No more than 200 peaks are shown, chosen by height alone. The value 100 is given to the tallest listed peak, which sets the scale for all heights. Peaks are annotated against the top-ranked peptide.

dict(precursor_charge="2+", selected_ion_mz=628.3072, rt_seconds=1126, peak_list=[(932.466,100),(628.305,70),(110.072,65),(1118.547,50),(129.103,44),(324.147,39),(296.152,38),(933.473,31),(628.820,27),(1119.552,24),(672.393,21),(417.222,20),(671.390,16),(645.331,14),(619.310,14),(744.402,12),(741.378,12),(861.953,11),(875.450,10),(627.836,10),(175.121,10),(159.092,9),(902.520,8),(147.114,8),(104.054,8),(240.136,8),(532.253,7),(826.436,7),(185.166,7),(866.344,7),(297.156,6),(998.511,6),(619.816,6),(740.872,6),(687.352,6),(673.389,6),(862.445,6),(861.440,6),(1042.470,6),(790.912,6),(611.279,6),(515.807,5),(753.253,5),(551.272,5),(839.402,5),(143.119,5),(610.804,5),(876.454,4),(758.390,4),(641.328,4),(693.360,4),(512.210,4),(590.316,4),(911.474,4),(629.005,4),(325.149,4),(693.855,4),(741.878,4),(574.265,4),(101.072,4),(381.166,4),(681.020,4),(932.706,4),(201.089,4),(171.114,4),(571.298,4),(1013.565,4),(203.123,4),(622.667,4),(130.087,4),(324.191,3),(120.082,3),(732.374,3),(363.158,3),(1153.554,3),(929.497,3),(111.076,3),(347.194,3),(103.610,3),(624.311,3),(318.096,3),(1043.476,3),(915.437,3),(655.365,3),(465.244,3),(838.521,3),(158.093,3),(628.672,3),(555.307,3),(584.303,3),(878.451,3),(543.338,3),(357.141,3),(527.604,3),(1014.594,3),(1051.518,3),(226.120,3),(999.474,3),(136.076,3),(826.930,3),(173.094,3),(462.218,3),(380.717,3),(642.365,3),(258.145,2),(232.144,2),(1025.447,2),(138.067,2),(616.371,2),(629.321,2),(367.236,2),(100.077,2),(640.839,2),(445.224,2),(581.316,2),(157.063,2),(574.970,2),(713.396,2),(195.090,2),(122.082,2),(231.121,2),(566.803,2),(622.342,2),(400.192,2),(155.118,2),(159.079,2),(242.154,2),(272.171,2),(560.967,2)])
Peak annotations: Imm-Q (101.072), Imm-M (104.054), Imm-H (110.072), Imm-H isotope (111.076), y1-NH3 (158.093), Imm-W (159.092), y1 (175.121), a2 (296.152), a2 isotope (297.156), b2 (324.147), b2 isotope (325.149), b3-H2O (363.158), b3 (381.166), y3-NH3 (400.192), y3 (417.222), b4 (512.210), y4 (532.253), y9-NH3++ (551.272), b5 (611.279), parent-H2O++ (619.310), parent-H2O++ isotope (619.816), parent++ (628.305), y5 (645.331), y6 (744.402), b7 (839.402), y7 (875.450), y7 isotope (876.454), y8-NH3 (915.437), y8 (932.466), y8 isotope (933.473), y9 (1118.547), y9 isotope (1119.552)
Best match: HWGMVIDQNR (confident, 99%)
Calculated mass: 1254.5928 Da; Share of listed intensity explained: 56%; Cleavages seen: 8 of 9; Taxon: Acididesulfobacillus acetoxydans; Neutral mass: 1254.600 Da; Order not shown by the fragments: Q8-N9

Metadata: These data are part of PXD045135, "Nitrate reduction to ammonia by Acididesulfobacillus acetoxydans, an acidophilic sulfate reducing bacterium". Source organism: Acididesulfobacillus acetoxydans. Sample conditions: strain: DSM 29876; material: cells; medium: anoxic basal medium with glycerol and yeast extract; time: mid-exponential phase; treatment: nitrate as electron acceptor (20 mM nitrate). Digested with trypsin. The spectra come from Orbitrap Exploris 480, and fragmentation was by HCD.